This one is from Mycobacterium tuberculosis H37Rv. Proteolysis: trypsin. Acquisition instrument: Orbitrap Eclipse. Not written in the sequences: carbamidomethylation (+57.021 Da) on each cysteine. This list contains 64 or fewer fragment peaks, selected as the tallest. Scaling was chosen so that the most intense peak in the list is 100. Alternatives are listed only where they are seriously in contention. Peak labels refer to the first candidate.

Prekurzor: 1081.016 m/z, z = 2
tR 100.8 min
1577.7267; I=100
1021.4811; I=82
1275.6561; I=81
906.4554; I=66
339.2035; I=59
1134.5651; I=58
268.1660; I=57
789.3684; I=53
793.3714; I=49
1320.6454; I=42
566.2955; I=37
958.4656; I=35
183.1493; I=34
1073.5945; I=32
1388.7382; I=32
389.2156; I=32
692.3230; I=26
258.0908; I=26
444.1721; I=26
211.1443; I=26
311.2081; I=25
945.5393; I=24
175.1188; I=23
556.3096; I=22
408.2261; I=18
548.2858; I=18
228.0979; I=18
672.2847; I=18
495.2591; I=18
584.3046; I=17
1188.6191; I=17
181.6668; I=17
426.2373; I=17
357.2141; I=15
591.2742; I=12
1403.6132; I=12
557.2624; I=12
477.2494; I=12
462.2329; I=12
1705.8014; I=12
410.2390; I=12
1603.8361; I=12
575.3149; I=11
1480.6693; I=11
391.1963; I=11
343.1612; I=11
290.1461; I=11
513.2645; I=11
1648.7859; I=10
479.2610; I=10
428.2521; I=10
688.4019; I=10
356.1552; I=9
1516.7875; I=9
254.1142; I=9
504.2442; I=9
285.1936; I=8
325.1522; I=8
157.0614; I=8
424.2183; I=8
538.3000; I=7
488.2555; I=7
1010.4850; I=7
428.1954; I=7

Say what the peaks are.
y1+ +R (175.1188) | y2+ +D (290.1461) | y3+ +V (389.2156) | y4+ +D (504.2442) | y5+ +S (591.2742) | y6+ +T (692.3230) | y7+ +T (793.3714) | y8+ +L (906.4554) | y9+ +D (1021.4811) | y10+ +I (1134.5651) | y11+ +W (1320.6454) | y12+ +C (1480.6693) | y13+ +P (1577.7267) | y13++ (789.3684) | y15+ +GA (1705.8014) | y17++ +PL (958.4656) | b4+ (343.1612) | b6+ +LG (513.2645) | b7+ +A (584.3046) | b2-H2O+ (157.0614) | b3-H2O+ (228.0979) | b4-H2O+ (325.1522) | b6-H2O+ (495.2591) | b7-H2O+ (566.2955) | a7+ (556.3096) | internal PL-CO (183.1493) | internal PL (211.1443) | internal PC (258.0908) | internal PLG (268.1660) | internal APLG (339.2035) | internal PCW (444.1721) | internal PCWID (672.2847)

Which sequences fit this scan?
* SSAPLGAPCWIDLTTSDVDR 99%
Probable co-eluting peptide: LTAAMASQISDGASAVLLASER/2 at m/z 1081.56, with b4+ (357.2141) | y3+ (391.1963) | y4+ (462.2329) | b5+ (488.2555) | y5+ (575.3149) | y6+ (688.4019) | y9+ (945.5393) | y11+ (1073.5945) | y12+ (1188.6191) | y13+ (1275.6561) | y14+ (1388.7382) | y16+ (1603.8361)